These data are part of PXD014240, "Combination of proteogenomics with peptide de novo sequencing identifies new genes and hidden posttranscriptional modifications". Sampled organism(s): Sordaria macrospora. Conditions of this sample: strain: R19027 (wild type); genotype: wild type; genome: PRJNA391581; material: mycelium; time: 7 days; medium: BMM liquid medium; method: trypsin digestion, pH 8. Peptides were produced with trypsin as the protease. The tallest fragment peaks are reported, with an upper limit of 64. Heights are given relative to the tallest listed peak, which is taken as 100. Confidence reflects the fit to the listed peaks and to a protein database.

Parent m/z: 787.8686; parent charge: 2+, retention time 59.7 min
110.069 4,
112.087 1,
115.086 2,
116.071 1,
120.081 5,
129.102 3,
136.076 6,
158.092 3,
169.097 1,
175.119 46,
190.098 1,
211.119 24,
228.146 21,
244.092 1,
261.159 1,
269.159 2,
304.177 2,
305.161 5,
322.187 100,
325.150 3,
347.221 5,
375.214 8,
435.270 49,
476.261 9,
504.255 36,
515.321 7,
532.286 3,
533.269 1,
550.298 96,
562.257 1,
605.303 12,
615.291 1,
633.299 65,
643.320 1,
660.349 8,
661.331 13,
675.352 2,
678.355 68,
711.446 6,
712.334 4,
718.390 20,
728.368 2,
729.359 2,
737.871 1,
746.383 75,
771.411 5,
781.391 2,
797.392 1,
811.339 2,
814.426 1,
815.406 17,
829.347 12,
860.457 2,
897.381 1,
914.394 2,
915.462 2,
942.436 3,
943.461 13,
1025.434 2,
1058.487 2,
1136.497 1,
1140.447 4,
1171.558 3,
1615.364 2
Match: ARFEELC[+47.9847]QDLFR
Posterior probability: 0.90
Molecular formula: C67H103N19O23S
Calculated monoisotopic mass: 1573.7195 Da
Mass error: +2.0 ppm
Cleavages seen: 10 of 11
Species: Sordaria macrospora
Observed mass: 1573.723 Da
Fragment ions:
322.187 y2
550.298 y4
746.383 b6
678.355 y5
633.299 b5
435.270 y3
175.119 y1
504.255 b4
211.119 b2-NH3
228.146 b2
718.390 a6
661.331 y5-NH3
829.347 y6
605.303 a5
476.261 a4
660.349 y5-H2O
375.214 b3
305.161 y2-NH3
120.081 F immonium
347.221 a3
532.286 y4-H2O
158.092 y1-NH3
942.436 y7
728.368 b6-H2O
1025.434 b8
304.177 y2-H2O
811.339 y6-H2O
729.359 b6-NH3
533.269 y4-NH3
615.291 b5-H2O
112.087 R-NH3 immonium
244.092 internal QD
897.381 b7
261.159 internal LF